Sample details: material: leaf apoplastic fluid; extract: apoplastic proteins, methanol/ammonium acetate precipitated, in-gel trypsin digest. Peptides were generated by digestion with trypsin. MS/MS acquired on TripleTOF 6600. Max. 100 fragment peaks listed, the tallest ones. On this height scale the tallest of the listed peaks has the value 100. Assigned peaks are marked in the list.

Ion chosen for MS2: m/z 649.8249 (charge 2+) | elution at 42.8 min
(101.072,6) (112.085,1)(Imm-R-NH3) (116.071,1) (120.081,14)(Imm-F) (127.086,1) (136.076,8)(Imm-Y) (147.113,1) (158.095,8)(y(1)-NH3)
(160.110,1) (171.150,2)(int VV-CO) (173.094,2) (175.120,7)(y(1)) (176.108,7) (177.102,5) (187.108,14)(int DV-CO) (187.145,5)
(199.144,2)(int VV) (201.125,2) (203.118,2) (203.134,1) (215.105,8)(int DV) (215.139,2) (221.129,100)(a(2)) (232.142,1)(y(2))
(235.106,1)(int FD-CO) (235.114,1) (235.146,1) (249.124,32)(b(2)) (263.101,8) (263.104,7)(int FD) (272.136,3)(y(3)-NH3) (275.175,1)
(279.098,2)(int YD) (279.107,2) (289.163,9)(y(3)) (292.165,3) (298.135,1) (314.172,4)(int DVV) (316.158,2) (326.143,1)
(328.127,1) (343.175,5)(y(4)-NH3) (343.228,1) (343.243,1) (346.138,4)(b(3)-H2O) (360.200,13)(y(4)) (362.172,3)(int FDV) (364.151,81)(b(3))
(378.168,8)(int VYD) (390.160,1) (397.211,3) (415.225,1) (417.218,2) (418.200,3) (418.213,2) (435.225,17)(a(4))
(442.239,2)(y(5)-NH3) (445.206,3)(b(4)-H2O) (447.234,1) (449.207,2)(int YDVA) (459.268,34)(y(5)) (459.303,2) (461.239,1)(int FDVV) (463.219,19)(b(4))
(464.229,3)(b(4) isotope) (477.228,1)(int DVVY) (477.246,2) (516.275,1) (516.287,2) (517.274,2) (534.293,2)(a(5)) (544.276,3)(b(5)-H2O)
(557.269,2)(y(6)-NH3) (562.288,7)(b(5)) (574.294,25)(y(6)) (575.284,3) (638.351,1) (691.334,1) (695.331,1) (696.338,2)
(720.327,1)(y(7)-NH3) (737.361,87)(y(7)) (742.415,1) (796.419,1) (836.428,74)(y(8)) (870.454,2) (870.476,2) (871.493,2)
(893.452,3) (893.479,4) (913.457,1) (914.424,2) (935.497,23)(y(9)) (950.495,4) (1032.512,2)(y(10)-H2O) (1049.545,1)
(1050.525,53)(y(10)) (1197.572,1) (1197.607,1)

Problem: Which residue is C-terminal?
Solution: Arginine, i.e. R.

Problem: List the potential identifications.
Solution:
1. TFDVVYDVAGGR, high, 99%

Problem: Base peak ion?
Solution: m/z 221.129 represents a(2), namely the first 2 residues (TF), charge 1+, minus CO.

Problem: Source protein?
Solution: Peptidase A1 domain-containing protein (VitviT2T_004945, A0ABY9BSL6), residues 461 to 472 (not unique: other genes encoding it, 2).

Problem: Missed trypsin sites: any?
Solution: No.